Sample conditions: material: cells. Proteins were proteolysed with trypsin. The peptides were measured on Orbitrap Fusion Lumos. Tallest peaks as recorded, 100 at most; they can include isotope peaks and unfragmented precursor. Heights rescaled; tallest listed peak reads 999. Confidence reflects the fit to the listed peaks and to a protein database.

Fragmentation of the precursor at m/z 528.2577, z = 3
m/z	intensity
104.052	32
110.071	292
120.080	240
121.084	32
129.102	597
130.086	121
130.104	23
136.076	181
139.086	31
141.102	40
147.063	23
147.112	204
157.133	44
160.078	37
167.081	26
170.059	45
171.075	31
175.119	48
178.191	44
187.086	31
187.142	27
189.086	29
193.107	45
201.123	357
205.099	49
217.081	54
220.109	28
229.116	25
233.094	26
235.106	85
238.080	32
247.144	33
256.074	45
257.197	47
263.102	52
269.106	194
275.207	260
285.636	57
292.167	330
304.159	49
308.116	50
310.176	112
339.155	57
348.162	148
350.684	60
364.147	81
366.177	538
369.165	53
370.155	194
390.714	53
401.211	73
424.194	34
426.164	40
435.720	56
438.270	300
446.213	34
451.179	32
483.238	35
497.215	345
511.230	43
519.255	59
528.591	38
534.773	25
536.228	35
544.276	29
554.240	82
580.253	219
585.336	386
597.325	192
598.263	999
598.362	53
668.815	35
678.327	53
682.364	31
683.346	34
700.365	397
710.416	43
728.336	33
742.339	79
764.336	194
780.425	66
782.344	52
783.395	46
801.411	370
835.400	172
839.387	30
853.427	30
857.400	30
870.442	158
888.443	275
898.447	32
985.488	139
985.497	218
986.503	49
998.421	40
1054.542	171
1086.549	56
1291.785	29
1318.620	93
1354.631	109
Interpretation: DIHMTPSTDFYKK - secure
Mods: none
Theoretical neutral mass: 1581.7497 Da
Precursor error: +1.0 ppm
Cleavages seen: 11 of 12
Measured neutral mass: 1581.751 Da
Peak annotations: 598.263 = b5+, 129.102 = y1-H2O+, 366.177 = b3+, 700.365 = y5+, 585.336 = y4+, 801.411 = y6+, 201.123 = a2+, 497.215 = b4+, 292.167 = internal YK, 438.270 = y3+, 110.071 = imm. H, 888.443 = y7+, 275.207 = y2+, 120.080 = imm. F, 580.253 = b5-H2O+, 985.497 = y8+, 147.112 = y1+, 370.155 = internal HMT, 764.336 = b7-H2O+, 269.106 = internal HM, 136.076 = imm. Y, 870.442 = y7-H2O+, 348.162 = b6++, 130.086 = y1-NH3+, 1354.631 = y11+, 235.106 = internal DF-CO, 364.147 = internal TDF, 401.211 = y6++, 350.684 = y5++, 339.155 = b6-H2O++, 1086.549 = y9+, 435.720 = y7-H2O++, 217.081 = internal TD, 782.344 = b7+, 263.102 = internal DF, 986.503 = y8+ 13C, 205.099 = internal MT-CO, 257.197 = y2-H2O+, 783.395 = y6-H2O+, 998.421 = b9+, 426.164 = internal DFY, 668.815 = y11-H2O++, 483.238 = internal IHMT, 683.346 = y5-NH3+, 121.084 = imm. F 13C, 104.052 = imm. M, 451.179 = internal STDF, 171.075 = internal ST-H2O, 189.086 = internal ST, 233.094 = internal MT, 229.116 = b2+, 534.773 = y9-H2O++, 130.104 = y1-H2O+ 13C